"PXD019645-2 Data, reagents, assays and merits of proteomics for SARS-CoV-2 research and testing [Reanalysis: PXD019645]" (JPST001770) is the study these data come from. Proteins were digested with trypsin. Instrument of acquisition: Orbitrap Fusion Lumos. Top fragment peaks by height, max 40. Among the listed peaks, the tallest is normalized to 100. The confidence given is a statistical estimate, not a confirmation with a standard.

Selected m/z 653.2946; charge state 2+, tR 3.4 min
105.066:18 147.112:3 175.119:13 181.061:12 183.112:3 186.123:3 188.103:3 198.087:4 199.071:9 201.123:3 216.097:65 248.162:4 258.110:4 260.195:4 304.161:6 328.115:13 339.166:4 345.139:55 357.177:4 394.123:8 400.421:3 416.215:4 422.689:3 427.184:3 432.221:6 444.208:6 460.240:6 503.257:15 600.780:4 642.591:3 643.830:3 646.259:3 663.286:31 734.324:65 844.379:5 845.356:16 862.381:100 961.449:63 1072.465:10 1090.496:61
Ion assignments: {"175.119": "y1", "304.161": "y2", "432.221": "y3", "503.257": "y4", "663.286": "y5", "734.324": "y6", "862.381": "y7", "961.449": "y8", "1090.496": "y9", "216.097": "b2", "345.139": "b3", "444.208": "b4", "646.259": "y5-NH3", "844.379": "y7-H2O", "845.356": "y7-NH3", "422.689": "y7-H2O²⁺", "198.087": "b2-H2O", "199.071": "b2-NH3", "328.115": "b3-NH3", "427.184": "b4-NH3", "188.103": "a2", "416.215": "a4", "258.110": "internal-QE", "339.166": "internal-QEV-H2O", "357.177": "internal-QEV"}
Peptide call: SQEVQAC(+57.02)AQER
Estimated confidence: almost certain
Mods: carbamidomethylation on C7
Formula: C50H84N18O21S
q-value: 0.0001
Precursor neutral mass: 1304.575 Da